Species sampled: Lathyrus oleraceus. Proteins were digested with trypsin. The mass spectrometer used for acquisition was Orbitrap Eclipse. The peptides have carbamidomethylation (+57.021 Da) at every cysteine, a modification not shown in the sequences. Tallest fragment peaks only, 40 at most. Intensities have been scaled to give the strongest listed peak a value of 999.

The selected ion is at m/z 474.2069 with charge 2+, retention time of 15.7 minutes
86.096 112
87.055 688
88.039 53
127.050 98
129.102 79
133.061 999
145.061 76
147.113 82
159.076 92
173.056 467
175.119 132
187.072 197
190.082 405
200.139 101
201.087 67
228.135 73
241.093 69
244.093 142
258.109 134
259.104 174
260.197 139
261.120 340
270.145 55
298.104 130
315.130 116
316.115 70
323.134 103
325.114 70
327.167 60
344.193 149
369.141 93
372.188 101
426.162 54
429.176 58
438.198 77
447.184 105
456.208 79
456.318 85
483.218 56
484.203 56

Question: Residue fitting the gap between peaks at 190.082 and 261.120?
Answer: The step is 71.038; alanine (A) has residue mass 71.037 and matches it.

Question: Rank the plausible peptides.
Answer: GSNLEGEAGN, 99%

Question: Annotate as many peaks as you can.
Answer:
86.096	Imm-L/I
87.055	Imm-N
127.050	b2-H2O
133.061	y1
145.061	b2
159.076	int EG-CO
173.056	y2-NH3
187.072	int EG
190.082	y2
200.139	int NL-CO
201.087	int EA
228.135	int NL
241.093	b3-H2O
244.093	y3-NH3
258.109	int GEA
259.104	b3
261.120	y3
298.104	int EGE-H2O
315.130	int GEAG
316.115	int EGE
344.193	a4
372.188	b4
429.176	y5-H2O
447.184	y5
483.218	b5-H2O
484.203	b5-NH3

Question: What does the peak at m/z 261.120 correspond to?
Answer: The ion y3 accounts for m/z 261.120: the last 3 residues (AGN), charge 1+.

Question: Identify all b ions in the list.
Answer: b2, b3 and b4.

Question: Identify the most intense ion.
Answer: The ion observed at m/z 133.061 is y1. It represents the last residue (N), charge 1+.

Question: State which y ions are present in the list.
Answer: y1, y2, y3 and y5.